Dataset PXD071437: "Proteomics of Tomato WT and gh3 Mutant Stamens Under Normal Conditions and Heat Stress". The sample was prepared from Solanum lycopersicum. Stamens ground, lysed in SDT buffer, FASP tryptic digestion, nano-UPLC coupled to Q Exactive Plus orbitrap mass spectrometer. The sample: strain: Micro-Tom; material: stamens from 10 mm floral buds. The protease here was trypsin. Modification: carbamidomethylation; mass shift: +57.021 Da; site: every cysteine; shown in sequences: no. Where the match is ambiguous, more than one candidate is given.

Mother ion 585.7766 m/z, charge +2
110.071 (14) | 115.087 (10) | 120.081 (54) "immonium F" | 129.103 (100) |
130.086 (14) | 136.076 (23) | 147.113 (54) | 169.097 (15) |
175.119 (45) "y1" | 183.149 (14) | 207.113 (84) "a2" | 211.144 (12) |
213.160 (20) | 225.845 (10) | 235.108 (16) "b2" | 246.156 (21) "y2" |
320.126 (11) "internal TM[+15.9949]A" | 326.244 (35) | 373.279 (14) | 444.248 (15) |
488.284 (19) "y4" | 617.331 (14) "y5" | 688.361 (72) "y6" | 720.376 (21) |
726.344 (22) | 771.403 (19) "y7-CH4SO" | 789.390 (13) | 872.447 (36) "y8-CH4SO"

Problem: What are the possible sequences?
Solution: SFTM[+15.9949]AELEAR
Probability: 0.99
Could also be: none

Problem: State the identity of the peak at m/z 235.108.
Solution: m/z 235.108 is due to b2, that is, the first 2 residues (SF), charge 1+.

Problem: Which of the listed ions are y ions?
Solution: y1, y2, y4, y5 and y6.

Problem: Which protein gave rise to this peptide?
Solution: Clp R domain-containing protein (LOC101260161, A0A3Q7IPI3), residues 99 to 108.